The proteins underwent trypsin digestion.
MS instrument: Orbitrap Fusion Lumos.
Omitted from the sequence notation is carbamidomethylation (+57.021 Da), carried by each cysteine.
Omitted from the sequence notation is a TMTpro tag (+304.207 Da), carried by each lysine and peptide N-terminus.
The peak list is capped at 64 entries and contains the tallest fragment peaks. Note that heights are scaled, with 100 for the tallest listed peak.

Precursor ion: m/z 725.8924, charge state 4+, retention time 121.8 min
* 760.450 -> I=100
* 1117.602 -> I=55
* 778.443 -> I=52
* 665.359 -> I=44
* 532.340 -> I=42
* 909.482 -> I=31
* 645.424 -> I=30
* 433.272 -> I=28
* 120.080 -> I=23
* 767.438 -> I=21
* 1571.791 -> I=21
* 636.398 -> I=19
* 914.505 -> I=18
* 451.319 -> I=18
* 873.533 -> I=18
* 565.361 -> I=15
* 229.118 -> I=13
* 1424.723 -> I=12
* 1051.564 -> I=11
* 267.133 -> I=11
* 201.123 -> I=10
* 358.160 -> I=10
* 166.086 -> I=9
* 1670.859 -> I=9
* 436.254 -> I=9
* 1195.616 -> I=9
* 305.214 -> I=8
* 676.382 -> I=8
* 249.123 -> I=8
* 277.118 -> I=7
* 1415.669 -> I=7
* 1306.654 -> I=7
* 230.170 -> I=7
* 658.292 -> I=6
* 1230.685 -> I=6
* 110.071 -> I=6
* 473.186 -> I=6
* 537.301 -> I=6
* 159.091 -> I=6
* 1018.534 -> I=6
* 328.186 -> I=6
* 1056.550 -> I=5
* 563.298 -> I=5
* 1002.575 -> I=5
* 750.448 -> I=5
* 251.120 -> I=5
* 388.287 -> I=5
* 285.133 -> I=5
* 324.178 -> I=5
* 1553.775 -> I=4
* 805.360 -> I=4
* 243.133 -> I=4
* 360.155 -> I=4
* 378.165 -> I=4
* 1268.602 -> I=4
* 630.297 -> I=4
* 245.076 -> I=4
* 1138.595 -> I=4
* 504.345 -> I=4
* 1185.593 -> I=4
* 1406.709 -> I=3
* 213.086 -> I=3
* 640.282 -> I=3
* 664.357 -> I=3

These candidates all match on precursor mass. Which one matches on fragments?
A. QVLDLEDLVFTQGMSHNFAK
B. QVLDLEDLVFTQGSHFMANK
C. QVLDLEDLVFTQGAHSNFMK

QVLDLEDLVFTQGSHFMANK, candidate B. How many b and y ions match? 14 for A, 19 for B and 14 for C.

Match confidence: 0.99
Peak labels: H immonium at 110.071, F immonium at 120.080, int. LD-CO at 201.123, int. LD at 229.118, int. LE at 243.133, int. ED at 245.076, int. FT at 249.123, int. HF at 285.133, whole tag at 305.214, int. VLD at 328.186, int. DLE at 358.160, b1 at 433.272, y1 at 451.319, int. DLED at 473.186, a2 at 504.345, b2 at 532.340, y2 at 565.361, y3 at 636.398, b3 at 645.424, b4 at 760.450, y4 at 767.438, b5 at 873.533, y5 at 914.505, b6 at 1002.575, y6 at 1051.564, b7 at 1117.602, y7 at 1138.595, y8 at 1195.616, b8 at 1230.685, y9-NH3 at 1306.654, y10-H2O at 1406.709, y10 at 1424.723, y11-H2O at 1553.775, y11 at 1571.791, y12 at 1670.859